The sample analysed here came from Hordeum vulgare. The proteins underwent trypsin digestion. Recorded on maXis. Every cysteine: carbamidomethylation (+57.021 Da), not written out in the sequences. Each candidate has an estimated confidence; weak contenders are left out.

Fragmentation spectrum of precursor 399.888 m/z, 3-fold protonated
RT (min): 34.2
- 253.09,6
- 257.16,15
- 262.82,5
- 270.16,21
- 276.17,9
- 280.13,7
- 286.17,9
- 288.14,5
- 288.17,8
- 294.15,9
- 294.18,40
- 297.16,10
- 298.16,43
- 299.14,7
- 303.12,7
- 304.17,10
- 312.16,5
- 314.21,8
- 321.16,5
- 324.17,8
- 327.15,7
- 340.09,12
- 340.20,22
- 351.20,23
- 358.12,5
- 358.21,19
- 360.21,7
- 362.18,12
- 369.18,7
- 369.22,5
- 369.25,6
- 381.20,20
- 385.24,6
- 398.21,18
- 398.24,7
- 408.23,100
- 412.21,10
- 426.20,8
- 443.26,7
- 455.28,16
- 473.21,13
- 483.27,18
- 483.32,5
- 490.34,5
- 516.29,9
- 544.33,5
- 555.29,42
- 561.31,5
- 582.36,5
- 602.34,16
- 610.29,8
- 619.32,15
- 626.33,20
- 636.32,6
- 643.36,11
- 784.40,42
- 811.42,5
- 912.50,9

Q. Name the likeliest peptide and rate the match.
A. VWKGTAFGGFK (prob. 99%)

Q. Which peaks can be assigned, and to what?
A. {"276.17": "y2-H2O", "294.18": "y2", "351.20": "y3", "358.21": "KGTA internal", "408.23": "y4", "555.29": "y5", "626.33": "y6", "643.36": "b6", "784.40": "y8", "912.50": "y9"}

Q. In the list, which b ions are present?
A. b6.

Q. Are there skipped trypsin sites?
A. 1, on the C-terminal side of K3.